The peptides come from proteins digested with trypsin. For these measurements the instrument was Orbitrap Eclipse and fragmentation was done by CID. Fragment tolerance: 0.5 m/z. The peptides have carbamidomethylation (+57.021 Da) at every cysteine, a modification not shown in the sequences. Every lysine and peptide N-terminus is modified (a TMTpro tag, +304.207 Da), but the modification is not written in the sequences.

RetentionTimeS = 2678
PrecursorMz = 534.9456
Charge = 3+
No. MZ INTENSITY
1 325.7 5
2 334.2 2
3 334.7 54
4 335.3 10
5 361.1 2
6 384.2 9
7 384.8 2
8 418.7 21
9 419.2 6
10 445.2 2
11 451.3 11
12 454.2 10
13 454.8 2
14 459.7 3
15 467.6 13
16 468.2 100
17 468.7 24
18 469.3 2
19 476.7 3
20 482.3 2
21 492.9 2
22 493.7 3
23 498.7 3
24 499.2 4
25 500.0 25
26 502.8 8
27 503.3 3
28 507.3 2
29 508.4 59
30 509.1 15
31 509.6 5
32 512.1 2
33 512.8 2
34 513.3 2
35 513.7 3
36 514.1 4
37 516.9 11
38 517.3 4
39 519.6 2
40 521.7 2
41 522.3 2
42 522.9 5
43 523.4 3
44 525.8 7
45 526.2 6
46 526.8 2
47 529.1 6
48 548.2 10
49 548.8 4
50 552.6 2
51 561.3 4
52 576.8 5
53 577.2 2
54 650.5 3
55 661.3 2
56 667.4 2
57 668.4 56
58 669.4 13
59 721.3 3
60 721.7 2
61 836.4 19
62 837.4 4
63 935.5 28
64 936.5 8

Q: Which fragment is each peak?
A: 451.3 y1 +K, 508.4 y2 +G, 668.4 y3 +C, 334.7 y3^2+, 384.2 y4^2+ +V, 561.3 b3 +AAN, 721.3 b4 +C, 836.4 b5 +D, 418.7 b5^2+, 935.5 b6 +V, 468.2 b6^2+, 548.2 b7^2+ +C, 576.8 b8^2+ +G, 669.4 y3 M+1, 837.4 b5 M+1, 936.5 b6 M+1

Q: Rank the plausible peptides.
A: AANCDVCGK, 99%

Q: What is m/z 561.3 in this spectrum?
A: The peak at m/z 561.3 is the ion b3, which here means the first 3 residues (AAN), charge 1+.

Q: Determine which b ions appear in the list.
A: b3, b4, b5, b6, b7 and b8.